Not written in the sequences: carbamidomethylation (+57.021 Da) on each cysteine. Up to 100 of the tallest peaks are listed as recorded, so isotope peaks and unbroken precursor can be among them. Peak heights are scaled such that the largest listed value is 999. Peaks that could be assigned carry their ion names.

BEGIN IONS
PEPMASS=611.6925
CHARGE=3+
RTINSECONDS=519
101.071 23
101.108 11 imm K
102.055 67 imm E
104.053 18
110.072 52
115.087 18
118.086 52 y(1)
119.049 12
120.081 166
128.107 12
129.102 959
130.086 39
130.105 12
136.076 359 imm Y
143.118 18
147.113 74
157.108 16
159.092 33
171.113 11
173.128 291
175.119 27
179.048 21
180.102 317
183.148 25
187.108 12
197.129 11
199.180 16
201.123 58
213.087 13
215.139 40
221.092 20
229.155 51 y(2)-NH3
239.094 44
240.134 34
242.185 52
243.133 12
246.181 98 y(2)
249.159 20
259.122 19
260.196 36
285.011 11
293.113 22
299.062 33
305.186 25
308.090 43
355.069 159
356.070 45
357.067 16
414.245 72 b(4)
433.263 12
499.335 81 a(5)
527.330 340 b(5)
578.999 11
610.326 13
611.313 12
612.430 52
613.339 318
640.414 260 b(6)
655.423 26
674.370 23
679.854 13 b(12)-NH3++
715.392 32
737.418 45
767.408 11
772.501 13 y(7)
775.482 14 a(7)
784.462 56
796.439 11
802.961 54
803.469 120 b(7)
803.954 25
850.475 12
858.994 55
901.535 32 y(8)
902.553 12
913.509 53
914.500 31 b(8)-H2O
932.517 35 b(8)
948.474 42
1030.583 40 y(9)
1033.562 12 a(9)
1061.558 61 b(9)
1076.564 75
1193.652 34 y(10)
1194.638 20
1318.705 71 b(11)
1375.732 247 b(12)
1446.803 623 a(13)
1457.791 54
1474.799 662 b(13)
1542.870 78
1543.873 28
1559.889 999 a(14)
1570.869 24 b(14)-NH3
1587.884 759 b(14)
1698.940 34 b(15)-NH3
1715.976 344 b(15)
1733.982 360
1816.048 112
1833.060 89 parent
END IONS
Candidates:
- RISGLIYEETRGVLKV (0.99)
Modifications: none
Theoretical neutral mass: 1832.0520 Da
Intensity explained: 56%
Cleavages seen: 11 of 15
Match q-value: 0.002
Residues whose order the peaks leave open: R1-G4, T10-R11

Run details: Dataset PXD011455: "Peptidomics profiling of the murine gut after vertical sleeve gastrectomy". Species sampled: Mus musculus. Experimental condition: extract: 80% acetonitrile supernatant, HLB solid phase extraction, reduced and alkylated peptides. These are peptides measured without any protease digest. MS instrument: Q Exactive.